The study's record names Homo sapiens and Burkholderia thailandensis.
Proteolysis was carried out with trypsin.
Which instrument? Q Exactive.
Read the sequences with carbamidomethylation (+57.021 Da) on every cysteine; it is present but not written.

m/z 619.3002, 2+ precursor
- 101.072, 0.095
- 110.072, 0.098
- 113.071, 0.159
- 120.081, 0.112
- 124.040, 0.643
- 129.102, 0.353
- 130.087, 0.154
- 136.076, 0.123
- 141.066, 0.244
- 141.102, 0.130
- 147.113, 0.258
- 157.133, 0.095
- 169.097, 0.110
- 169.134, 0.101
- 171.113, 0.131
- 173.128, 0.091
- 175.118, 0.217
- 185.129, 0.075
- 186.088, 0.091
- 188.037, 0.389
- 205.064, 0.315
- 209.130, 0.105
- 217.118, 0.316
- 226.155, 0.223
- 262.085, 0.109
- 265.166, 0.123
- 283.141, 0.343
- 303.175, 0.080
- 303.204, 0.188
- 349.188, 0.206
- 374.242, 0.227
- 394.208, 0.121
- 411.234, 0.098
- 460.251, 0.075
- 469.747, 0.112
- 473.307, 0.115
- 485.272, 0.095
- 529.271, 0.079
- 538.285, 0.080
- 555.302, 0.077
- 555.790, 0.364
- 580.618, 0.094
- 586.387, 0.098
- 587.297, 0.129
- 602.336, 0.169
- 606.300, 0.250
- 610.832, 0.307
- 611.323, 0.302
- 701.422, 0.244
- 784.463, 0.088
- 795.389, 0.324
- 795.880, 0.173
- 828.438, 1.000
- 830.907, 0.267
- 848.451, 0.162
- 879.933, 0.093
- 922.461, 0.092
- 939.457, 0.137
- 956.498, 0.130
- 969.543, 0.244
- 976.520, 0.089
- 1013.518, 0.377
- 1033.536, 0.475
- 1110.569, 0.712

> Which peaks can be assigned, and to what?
[(147.113, "y1"), (303.204, "y3"), (374.242, "y4"), (473.307, "y5"), (586.387, "y6"), (701.422, "y7"), (848.451, "y8"), (460.251, "y9²⁺"), (976.520, "y10"), (1033.536, "y11"), (205.064, "b2"), (262.085, "b3"), (129.102, "y1-H2O"), (130.087, "y1-NH3"), (784.463, "y8-CH4SO"), (969.543, "y11-CH4SO"), (141.066, "b2-CH4SO"), (587.297, "precursor-CH4SO²⁺")]

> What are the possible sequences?
GM(ox)GGAM(ox)DLVAGVK 99%

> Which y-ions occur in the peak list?
y1, y3, y4, y5, y6, y7, y8, y9, y10 and y11.

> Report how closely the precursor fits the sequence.
A theoretical m/z of 619.2994 puts the error at +1.3 ppm.

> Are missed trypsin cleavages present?
Zero missed sites.

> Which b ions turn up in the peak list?
b2 and b3.